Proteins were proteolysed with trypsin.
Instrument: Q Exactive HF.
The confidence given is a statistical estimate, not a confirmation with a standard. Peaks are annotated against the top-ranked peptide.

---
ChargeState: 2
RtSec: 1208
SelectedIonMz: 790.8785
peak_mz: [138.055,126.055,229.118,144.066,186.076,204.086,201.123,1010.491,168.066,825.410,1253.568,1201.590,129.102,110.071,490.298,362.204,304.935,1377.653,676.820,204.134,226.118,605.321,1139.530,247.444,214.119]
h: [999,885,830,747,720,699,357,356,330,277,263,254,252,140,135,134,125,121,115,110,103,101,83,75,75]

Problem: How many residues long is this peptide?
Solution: The peptide is 15 residues long.

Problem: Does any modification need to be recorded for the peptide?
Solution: No modifications to list.

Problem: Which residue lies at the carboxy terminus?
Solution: The residue is lysine (K).

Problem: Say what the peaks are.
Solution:
- y2, 204.134
- y4, 362.204
- y5, 490.298
- y6, 605.321
- y8, 825.410
- y10, 1010.491
- y11, 1139.530
- y12, 1253.568
- y13(2+), 676.820
- b2, 229.118
- y1-H2O, 129.102
- a2, 201.123

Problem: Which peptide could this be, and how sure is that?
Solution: VEVNEGQGYDKGTGK, 99%

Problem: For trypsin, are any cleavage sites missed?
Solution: 1, on the C-terminal side of K11.

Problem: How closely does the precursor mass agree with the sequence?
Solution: Against the calculated m/z of 790.8812, the error is -3.4 ppm.

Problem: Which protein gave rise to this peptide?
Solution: C1q domain-containing protein (DPMN_141410, A0A9D4G9X7), residues 165 to 179; the same sequence is also encoded elsewhere (other genes: 3).

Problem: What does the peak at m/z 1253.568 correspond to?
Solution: m/z 1253.568 is due to y12, that is, the last 12 residues (NEGQGYDKGTGK), charge 1+.